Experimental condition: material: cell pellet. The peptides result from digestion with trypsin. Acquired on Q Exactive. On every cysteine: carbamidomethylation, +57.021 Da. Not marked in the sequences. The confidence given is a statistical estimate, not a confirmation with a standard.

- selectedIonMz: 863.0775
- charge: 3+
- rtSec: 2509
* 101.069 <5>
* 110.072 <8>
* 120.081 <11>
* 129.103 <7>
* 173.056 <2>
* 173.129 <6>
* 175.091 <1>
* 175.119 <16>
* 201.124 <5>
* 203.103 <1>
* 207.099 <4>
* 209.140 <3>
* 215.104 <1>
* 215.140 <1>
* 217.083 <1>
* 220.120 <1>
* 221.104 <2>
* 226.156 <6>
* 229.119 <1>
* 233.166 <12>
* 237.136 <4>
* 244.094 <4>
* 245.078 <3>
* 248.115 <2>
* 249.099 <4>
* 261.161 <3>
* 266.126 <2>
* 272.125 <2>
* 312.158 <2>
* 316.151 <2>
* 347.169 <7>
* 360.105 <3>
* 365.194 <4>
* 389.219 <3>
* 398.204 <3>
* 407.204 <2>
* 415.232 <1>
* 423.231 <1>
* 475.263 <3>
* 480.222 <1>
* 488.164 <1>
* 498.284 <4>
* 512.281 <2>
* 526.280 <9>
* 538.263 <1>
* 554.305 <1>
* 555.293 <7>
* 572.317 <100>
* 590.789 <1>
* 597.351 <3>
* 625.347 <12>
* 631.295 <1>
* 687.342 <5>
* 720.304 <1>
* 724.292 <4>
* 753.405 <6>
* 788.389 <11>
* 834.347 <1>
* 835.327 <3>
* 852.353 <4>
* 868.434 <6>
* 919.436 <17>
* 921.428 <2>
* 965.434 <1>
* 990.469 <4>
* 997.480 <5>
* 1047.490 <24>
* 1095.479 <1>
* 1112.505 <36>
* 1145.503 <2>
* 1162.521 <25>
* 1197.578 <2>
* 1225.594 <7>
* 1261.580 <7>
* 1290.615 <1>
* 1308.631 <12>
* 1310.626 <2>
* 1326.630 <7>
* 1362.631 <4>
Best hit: FIQHVQDEDLTVDGAMTDPKGDR - confident, 99%
Modifications: none
Bonds covered: 20 of 22
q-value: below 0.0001
Source protein: 4-hydroxybutyryl-CoA dehydratase/vinylacetyl-CoA-Delta-isomerase (HMPREF9195_01869, A0AA87NQI7)
Residues: 135-157
What each peak is: 175.119 -> y1; 347.169 -> y3; 475.263 -> y4; 572.317 -> y5; 687.342 -> y6; 788.389 -> y7; 919.436 -> y8; 990.469 -> y9; 1047.490 -> y10; 1162.521 -> y11; 1261.580 -> y12; 631.295 -> y12^2; 1362.631 -> y13; 261.161 -> b2; 389.219 -> b3; 526.280 -> b4; 625.347 -> b5; 753.405 -> b6; 868.434 -> b7; 997.480 -> b8; 1112.505 -> b9; 1225.594 -> b10; 1326.630 -> b11; 554.305 -> y5-H2O; 555.293 -> y5-NH3; 1145.503 -> y11-NH3; 1095.479 -> b9-NH3; 1308.631 -> b11-H2O; 233.166 -> a2; 498.284 -> a4; 597.351 -> a5; 173.056 -> DG internal; 173.129 -> TV-CO internal; 201.124 -> TV internal; 209.140 -> HV-CO internal; 215.104 -> VD internal; 215.140 -> LT internal; 217.083 -> TD internal; 226.156 -> PK internal; 229.119 -> DL internal; 237.136 -> HV internal; 244.094 -> QD internal; 245.078 -> DE internal; 266.126 -> QH internal; 272.125 -> VDG internal; 316.151 -> TVD internal; 360.105 -> DED internal; 365.194 -> QHV internal; 398.204 -> DPKG internal; 480.222 -> HVQD internal; 488.164 -> QDED internal; 110.072 -> H immonium; 120.081 -> F immonium